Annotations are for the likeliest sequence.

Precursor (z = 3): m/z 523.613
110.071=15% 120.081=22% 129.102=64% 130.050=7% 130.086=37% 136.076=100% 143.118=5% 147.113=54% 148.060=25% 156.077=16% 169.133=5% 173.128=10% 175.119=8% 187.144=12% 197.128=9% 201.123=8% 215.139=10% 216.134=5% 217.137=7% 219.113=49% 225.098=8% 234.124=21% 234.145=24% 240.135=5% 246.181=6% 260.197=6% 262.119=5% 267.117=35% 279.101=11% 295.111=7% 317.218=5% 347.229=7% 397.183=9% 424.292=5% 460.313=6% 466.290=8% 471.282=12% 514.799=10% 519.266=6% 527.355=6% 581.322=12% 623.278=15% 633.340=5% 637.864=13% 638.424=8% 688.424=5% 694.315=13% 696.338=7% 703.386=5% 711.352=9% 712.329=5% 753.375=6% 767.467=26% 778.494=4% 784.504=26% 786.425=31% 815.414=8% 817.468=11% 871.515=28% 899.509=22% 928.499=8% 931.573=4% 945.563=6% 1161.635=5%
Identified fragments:
ion	m/z
y1	147.113
y2	234.145
y3	347.229
y4	460.313
y6	688.424
y7	817.468
y8	945.563
y10	1161.635
y10²⁺	581.322
y11²⁺	637.864
y12²⁺	703.386
b2	295.111
y1-H2O	129.102
y1-NH3	130.086
y2-H2O	216.134
a2	267.117
imm. Y	136.076
Sequence: YMLSEKEEVLISK
ID confidence: firm
Modified residues: none; Monoisotopic mass: 1567.8167 Da; Matched intensity: 42%; Bond coverage: 10 of 12; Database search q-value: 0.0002; Order taken from the database: S4-E5, E8-V9

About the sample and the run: The peptides come from proteins digested with trypsin. Fragmentation by HCD; spectra measured on Orbitrap Exploris 480.